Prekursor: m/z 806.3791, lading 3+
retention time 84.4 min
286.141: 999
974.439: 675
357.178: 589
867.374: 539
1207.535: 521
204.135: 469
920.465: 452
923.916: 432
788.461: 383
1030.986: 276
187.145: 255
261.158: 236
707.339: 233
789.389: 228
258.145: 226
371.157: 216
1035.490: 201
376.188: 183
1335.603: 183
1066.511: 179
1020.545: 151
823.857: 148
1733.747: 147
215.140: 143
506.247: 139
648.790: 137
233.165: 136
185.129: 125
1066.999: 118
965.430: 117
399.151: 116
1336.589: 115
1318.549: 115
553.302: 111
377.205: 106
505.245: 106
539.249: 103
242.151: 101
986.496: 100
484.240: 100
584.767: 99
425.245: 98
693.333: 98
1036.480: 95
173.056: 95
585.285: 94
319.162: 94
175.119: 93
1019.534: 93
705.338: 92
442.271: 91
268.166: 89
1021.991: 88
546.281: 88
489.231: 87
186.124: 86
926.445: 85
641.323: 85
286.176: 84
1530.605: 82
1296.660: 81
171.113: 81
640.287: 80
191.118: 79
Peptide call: DGLALTLSN(-nh3)DVQGDDGRPAYGDGK, 0.70; alternatively something else, 0.30
Peaks accounted for:
GL internal 171.113
b(2) 173.056
LA internal 185.129
y(2)-H2O 186.124
LT-CO internal 187.145
y(2) 204.135
LT internal 215.140
GLA internal 242.151
a(3) 258.145
ALT-H2O internal 268.166
b(3) 286.141
ALT internal 286.176
y(3) 319.162
b(4) 357.178
y(4) 376.188
SN(-nh3)DV internal 399.151
y(5) 539.249
b(6)-H2O 553.302
y(7) 707.339
y(16)++ 823.857
y(17)++ 867.374
y(9) 920.465
y(18)++ 923.916
y(19)-H2O++ 965.430
y(19)++ 974.439
y(20)-H2O++ 1021.991
y(20)++ 1030.986
y(10) 1035.490
y(21)++ 1066.511
y(12) 1207.535
y(13) 1335.603
y(17) 1733.747

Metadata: Origin (species): Bombyx mori. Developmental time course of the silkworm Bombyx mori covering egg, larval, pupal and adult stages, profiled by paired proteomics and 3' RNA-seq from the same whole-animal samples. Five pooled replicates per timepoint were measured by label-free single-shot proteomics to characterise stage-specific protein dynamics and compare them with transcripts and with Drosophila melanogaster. Experimental condition: material: whole animal; time: pupa, day 3 post-pupation; stage: pupa. Peptides were produced with trypsin as the protease. Tandem mass spectra were obtained on Orbitrap Exploris 480 by means of HCD fragmentation.